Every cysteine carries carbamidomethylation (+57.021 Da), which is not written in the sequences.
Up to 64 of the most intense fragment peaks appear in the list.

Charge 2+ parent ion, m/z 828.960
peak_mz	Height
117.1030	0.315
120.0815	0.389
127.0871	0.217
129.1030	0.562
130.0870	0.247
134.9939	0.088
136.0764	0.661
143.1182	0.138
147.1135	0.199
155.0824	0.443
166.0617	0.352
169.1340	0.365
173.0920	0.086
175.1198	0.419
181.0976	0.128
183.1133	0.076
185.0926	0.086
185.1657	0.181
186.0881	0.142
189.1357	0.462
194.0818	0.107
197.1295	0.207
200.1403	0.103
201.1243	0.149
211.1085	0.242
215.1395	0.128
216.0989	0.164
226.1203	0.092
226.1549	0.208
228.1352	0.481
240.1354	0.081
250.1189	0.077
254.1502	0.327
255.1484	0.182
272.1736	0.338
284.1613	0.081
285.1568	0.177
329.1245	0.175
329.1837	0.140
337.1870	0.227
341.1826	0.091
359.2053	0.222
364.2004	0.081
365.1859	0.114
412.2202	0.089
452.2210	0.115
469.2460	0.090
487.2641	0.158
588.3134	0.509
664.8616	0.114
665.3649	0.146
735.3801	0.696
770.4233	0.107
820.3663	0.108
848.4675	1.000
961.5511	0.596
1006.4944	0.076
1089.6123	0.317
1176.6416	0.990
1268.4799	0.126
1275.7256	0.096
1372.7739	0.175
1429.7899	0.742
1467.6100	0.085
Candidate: VQGPVSQILFTQSPR (99%)
Formula: C74H121N21O22
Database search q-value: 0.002
Source protein: Hydrazine synthase subunit alpha (kuste2861, Q1Q0T2)
Residues: 52-66
Precursor neutral mass: 1655.905 Da
Stretches of unproven order: V1-Q2, P4-V5
Matched peaks:
y7	848.4675
y10	1176.6416
y13	1429.7899
y6	735.3801
y8	961.5511
y5	588.3134
b2	228.1352
internal GP	155.0824
y1	175.1198
immonium F	120.0815
internal PV-CO	169.1340
y2	272.1736
internal GPV	254.1502
y9	1089.6123
b2-NH3	211.1085
y3	359.2053
internal GP-CO	127.0871
internal PV	197.1295
y2-NH3	255.1484
b3	285.1568
y12	1372.7739
internal SQ	216.0989
y4	487.2641
internal QG	186.0881
internal SQI	329.1837
b4-NH3	365.1859
y14-H2O++	770.4233
a2	200.1403
internal GPVS	341.1826
internal PVSQ	412.2202
internal SP	185.0926
internal PVS	284.1613
b4-H2O	364.2004

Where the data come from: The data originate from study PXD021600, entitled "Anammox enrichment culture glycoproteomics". The study's record names Candidatus Kuenenia stuttgartensis and Candidatus Brocadia sapporoensis. Recorded for this sample: material: enrichment culture biomass. Cleaved with trypsin. Setup: Q Exactive, HCD.